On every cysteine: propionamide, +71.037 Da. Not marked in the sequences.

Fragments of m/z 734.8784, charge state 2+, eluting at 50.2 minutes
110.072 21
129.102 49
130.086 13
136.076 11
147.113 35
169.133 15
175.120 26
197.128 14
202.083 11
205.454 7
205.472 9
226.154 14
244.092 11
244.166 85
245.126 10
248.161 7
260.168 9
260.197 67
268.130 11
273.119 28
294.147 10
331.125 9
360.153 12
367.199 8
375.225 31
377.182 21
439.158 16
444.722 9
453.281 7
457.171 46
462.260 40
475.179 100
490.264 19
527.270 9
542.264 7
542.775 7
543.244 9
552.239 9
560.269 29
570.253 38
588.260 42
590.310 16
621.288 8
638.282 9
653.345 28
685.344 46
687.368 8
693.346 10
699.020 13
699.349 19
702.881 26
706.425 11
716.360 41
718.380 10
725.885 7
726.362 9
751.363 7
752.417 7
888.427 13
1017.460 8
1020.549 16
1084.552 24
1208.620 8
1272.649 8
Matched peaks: 147.113 -> y1, 294.147 -> y2, 638.282 -> y5, 751.363 -> y6, 888.427 -> y7, 444.722 -> y7 2+, 1084.552 -> y9, 542.775 -> y9 2+, 1272.649 -> y11, 685.344 -> y12 2+, 197.128 -> b2, 718.380 -> b7, 129.102 -> y1-H2O, 130.086 -> y1-NH3, 687.368 -> y6-CH4SO, 1020.549 -> y9-CH4SO, 1208.620 -> y11-CH4SO, 653.345 -> y12-CH4SO 2+, 367.199 -> b4-H2O, 169.133 -> a2, 702.881 -> prec-CH4SO 2+, 725.885 -> prec-H2O 2+, 726.362 -> prec-NH3 2+, 110.072 -> imm(H)
Rank 1: VPSTPVHLTNEM(+15.99)K (very strong)
Modifications: oxidation on M12
Formula: C63H105N17O21S
Theoretical neutral mass: 1467.7392 Da
Precursor mass error: +2.1 ppm
Intensity explained: 31%
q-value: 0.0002
Neutral mass: 1467.742 Da

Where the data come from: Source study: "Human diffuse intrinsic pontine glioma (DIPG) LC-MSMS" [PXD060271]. Organism(s): Homo sapiens. enzyme=trypsin. Acquisition: HCD on Q Exactive HF.